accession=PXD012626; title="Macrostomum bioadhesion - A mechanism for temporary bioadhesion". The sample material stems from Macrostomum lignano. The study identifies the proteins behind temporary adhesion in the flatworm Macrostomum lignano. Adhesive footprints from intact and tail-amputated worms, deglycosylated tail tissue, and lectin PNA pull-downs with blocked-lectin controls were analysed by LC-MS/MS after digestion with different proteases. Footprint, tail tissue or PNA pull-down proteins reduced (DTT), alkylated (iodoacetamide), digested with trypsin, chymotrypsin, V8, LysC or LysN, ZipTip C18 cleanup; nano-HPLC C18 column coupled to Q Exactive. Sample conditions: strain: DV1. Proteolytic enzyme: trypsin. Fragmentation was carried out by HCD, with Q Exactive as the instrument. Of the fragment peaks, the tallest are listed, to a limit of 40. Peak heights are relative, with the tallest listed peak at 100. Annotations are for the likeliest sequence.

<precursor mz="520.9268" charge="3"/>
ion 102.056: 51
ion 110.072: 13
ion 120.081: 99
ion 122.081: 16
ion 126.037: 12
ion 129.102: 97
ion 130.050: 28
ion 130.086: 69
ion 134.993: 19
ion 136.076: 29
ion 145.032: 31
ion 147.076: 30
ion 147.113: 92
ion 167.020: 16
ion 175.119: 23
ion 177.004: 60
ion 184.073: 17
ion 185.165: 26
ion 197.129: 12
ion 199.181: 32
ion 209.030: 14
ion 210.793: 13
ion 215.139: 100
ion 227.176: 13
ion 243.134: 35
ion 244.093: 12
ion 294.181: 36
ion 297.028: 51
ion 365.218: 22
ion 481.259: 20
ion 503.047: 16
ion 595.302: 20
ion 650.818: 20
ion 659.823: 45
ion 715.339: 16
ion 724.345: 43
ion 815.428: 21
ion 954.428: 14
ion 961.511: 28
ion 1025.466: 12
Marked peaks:
102.056 → Imm-E
120.081 → Imm-F
129.102 → y1-H2O+
130.086 → y1-NH3+
147.113 → y1+
215.139 → a2+
243.134 → b2+
244.093 → int EN
294.181 → y2+
365.218 → y3+
481.259 → y8++
595.302 → y10++
650.818 → y11-H2O++
659.823 → y11++
715.339 → y12-H2O++
724.345 → y12++
961.511 → y8+
Candidate: LEENNPDRVEAFK
P(correct): 0.99
PTMs: none | Formula: C67H105N19O24 | Precursor error: +0.4 ppm | Backbone bonds with an ion: 7 of 12 | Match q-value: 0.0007 | Stretches of unproven order: P6-E10